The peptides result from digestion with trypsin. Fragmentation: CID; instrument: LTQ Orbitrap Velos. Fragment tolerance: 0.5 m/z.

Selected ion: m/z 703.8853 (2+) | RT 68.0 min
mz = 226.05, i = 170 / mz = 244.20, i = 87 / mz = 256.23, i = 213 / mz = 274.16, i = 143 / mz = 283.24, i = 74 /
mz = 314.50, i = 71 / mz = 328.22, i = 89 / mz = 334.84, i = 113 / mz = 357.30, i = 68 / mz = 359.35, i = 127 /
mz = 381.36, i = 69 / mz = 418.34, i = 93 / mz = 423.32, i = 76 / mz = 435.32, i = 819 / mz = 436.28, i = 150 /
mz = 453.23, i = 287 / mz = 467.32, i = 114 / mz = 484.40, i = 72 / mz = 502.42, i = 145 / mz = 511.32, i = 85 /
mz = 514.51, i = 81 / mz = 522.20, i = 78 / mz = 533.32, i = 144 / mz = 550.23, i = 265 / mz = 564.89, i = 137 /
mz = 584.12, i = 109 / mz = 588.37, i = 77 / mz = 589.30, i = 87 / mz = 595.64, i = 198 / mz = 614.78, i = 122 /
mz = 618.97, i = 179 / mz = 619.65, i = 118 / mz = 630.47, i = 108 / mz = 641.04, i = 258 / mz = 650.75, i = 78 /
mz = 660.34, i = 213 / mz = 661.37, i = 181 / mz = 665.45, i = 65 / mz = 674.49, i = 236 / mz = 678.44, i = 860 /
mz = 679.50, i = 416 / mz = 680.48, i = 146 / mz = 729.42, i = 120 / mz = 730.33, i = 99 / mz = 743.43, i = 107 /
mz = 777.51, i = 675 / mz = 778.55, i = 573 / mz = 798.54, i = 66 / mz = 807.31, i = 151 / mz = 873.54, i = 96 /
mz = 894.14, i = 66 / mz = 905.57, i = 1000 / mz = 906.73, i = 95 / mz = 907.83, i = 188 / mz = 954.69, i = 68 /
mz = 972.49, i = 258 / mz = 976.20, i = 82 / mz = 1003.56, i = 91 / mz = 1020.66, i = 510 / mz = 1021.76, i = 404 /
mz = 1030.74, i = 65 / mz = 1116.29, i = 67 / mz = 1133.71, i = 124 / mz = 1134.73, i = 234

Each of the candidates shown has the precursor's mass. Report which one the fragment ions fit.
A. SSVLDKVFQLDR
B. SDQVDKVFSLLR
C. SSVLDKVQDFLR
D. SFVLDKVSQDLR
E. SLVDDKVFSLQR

Best fit: C

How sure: 99%
Matched peaks: 256.23 = b3-H2O, 274.16 = b3, 359.35 = a4, 418.34 = y3-NH3, 435.32 = y3, 436.28 = y3 iso1, 453.23 = y7^2, 484.40 = b5-H2O, 533.32 = y4-NH3, 550.23 = y4, 630.47 = b6, 660.34 = y11^2 or y5-H2O, 678.44 = y5, 679.50 = y5 iso1, 729.42 = b7, 777.51 = y6, 905.57 = y7, 906.73 = y7 iso1, 954.69 = b9-H2O, 972.49 = b9, 1003.56 = y8-NH3, 1020.66 = y8, 1021.76 = y8 iso1, 1133.71 = y9